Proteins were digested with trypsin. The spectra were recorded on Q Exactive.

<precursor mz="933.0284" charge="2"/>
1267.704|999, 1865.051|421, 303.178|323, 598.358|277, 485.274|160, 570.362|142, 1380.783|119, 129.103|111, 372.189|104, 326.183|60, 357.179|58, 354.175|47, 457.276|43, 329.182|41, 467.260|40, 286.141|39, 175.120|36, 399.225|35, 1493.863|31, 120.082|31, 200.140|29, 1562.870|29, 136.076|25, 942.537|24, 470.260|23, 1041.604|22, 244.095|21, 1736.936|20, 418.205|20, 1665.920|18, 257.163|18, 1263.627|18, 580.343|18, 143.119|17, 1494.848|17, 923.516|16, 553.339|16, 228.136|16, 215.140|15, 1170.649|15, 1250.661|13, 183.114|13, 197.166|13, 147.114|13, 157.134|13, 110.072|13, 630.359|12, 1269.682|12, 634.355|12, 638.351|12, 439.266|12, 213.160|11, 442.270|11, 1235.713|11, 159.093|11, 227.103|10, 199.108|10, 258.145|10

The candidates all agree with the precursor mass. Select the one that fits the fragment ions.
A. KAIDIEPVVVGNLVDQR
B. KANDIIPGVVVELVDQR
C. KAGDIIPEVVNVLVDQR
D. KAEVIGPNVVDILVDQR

C (KAGDIIPEVVNVLVDQR). Matched b and y ions by option: 9 for A, 9 for B, 20 for C and 14 for D.

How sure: secure
Peak identities: 175.120: y1, 303.178: y2, 418.205: y3, 630.359: y5, 942.537: y8, 1041.604: y9, 1170.649: y10, 1267.704: y11, 634.355: y11^2, 1380.783: y12, 1493.863: y13, 1665.920: y15, 200.140: b2, 257.163: b3, 372.189: b4, 485.274: b5, 598.358: b6, 923.516: b9, 1235.713: b12, 1562.870: b15, 183.114: b2-NH3, 354.175: b4-H2O, 467.260: b5-H2O, 580.343: b6-H2O, 457.276: a5, 570.362: a6, 1865.051: parent, 199.108: int(PE-CO), 213.160: int(VL), 227.103: int(PE), 244.095: int(DQ), 286.141: int(GDI), 357.179: int(AGDI), 399.225: int(GDII), 638.351: int(PEVVNV)